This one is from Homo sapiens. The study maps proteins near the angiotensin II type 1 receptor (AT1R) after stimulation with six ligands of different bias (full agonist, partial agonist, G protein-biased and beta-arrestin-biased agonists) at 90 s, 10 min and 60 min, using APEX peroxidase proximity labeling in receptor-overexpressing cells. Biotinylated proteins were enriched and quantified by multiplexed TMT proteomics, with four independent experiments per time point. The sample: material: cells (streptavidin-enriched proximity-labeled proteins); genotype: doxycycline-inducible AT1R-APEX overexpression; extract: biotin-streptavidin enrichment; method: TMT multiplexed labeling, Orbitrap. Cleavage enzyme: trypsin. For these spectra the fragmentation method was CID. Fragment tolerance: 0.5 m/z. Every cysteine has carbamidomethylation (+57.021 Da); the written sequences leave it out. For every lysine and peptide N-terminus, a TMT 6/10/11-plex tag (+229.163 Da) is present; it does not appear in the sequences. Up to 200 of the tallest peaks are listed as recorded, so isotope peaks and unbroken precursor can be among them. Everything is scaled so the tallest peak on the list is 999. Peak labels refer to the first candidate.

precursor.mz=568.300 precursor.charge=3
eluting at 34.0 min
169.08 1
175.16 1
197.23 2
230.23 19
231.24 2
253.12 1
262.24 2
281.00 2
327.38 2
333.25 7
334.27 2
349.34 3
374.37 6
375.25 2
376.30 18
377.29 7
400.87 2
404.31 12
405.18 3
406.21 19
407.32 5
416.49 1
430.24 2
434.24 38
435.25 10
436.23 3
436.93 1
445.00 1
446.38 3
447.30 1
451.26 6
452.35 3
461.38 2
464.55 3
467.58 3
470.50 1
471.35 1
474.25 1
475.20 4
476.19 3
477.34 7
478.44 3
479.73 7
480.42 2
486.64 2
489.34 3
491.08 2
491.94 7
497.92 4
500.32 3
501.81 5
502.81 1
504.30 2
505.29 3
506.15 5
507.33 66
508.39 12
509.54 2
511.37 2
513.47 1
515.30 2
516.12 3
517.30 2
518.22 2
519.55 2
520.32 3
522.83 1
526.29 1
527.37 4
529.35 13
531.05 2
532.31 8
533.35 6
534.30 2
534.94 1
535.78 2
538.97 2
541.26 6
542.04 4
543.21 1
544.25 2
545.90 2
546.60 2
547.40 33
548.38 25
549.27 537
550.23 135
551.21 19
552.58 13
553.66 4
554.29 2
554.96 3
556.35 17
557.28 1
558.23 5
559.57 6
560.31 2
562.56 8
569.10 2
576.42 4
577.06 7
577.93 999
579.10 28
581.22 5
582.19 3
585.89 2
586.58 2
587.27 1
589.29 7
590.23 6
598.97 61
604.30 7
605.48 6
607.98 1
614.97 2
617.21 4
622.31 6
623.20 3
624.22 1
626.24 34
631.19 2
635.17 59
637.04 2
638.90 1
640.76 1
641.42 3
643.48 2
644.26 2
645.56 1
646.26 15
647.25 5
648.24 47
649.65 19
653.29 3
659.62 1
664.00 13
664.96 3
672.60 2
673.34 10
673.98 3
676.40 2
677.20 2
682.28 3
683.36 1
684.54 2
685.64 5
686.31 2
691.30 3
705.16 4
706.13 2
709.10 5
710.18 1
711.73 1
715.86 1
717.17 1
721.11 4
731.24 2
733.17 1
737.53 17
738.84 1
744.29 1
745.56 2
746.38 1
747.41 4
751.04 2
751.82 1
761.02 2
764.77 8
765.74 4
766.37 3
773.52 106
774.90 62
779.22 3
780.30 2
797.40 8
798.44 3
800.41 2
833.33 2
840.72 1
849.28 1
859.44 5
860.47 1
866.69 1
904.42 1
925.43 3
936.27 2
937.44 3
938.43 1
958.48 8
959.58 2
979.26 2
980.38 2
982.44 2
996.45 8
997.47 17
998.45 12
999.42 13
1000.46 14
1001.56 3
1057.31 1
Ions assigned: y2 +MK (507.33); y8^2 (577.93); y9^2 +D (635.17); b2 +FG (434.24); b3 +D (549.27); b9^2 (598.97); b2 13C (435.25); y2 13C (508.39); b3 13C (550.23)
Peptide: FGDPVVQSDMK + a sodium ion in place of a proton (+21.982 Da) (site open)
How sure: 90%
Protein: Heat shock 70 kDa protein 1A (HSPA1A, P0DMV8)
Position in protein: 78-88